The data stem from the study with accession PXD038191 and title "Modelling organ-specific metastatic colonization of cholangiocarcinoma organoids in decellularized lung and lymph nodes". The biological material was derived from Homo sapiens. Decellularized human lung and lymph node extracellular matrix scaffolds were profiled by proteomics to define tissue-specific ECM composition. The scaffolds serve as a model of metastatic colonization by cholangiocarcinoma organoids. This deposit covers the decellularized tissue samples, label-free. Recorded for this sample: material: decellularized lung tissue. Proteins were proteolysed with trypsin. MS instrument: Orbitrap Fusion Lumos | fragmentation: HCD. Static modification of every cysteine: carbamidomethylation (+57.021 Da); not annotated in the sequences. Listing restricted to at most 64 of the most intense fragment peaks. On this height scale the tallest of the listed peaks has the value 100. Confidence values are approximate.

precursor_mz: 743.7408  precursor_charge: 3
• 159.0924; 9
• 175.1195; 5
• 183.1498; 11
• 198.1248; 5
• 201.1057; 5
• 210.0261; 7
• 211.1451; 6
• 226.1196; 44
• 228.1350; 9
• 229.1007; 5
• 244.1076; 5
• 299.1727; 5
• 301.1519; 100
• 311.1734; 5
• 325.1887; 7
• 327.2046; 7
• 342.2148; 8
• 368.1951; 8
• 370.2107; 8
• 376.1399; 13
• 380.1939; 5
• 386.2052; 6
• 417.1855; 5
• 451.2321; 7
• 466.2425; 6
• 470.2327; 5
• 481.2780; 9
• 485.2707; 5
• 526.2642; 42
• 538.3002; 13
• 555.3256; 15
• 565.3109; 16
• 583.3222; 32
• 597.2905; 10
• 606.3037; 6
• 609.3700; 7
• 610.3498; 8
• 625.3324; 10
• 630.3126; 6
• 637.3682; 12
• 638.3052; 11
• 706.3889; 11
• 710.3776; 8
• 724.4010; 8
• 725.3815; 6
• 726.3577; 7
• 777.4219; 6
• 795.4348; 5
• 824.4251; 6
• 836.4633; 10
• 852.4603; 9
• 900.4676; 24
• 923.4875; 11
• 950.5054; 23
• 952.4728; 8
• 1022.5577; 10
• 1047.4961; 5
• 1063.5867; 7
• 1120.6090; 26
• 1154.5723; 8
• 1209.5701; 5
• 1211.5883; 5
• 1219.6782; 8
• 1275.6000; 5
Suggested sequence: AGAGLGGVPGVGGLGVSAGAVVPQPGAG
Posterior probability: 99%
Chemical formula: C97H161N29O31
Calculated mass: 2228.1913 Da
Mass error: +4.1 ppm
Explained intensity: 63%
Source protein: Elastin (ELN, P15502)
Precursor neutral mass: 2228.201 Da
Order taken from the database: A1-L5, G6-V8, P9-V11, P23-Q24, P25-G28
Marked peaks:
• 159.0924; 9 (?)
• 175.1195; 5 (?)
• 183.1498; 11 (?)
• 198.1248; 5 (internal-PQ-CO)
• 201.1057; 5 (?)
• 210.0261; 7 (?)
• 211.1451; 6 (?)
• 226.1196; 44 (internal-PQ)
• 228.1350; 9 (internal-GLG)
• 229.1007; 5 (?)
• 244.1076; 5 (?)
• 299.1727; 5 (internal-GAGL)
• 301.1519; 100 (y4)
• 311.1734; 5 (internal-GGVP)
• 325.1887; 7 (internal-VPQ)
• 327.2046; 7 (internal-LGGV)
• 342.2148; 8 (a5)
• 368.1951; 8 (internal-PGVGG)
• 370.2107; 8 (b5)
• 376.1399; 13 (?)
• 380.1939; 5 (internal-PQPG)
• 386.2052; 6 (?)
• 417.1855; 5 (?)
• 451.2321; 7 (internal-PQPGA)
• 466.2425; 6 (b7-H2O)
• 470.2327; 5 (?)
• 481.2780; 9 (internal-PGVGGL)
• 485.2707; 5 (?)
• 526.2642; 42 (y6)
• 538.3002; 13 (?)
• 555.3256; 15 (a8)
• 565.3109; 16 (b8-H2O)
• 583.3222; 32 (b8)
• 597.2905; 10 (?)
• 606.3037; 6 (?)
• 609.3700; 7 (?)
• 610.3498; 8 (?)
• 625.3324; 10 (y7)
• 630.3126; 6 (?)
• 637.3682; 12 (?)
• 638.3052; 11 (?)
• 706.3889; 11 (?)
• 710.3776; 8 (?)
• 724.4010; 8 (y8)
• 725.3815; 6 (?)
• 726.3577; 7 (?)
• 777.4219; 6 (?)
• 795.4348; 5 (y9)
• 824.4251; 6 (?)
• 836.4633; 10 (b11)
• 852.4603; 9 (y10)
• 900.4676; 24 (?)
• 923.4875; 11 (y11)
• 950.5054; 23 (b13)
• 952.4728; 8 (?)
• 1022.5577; 10 (?)
• 1047.4961; 5 (?)
• 1063.5867; 7 (b14)
• 1120.6090; 26 (b15)
• 1154.5723; 8 (?)
• 1209.5701; 5 (?)
• 1211.5883; 5 (?)
• 1219.6782; 8 (b16)
• 1275.6000; 5 (?)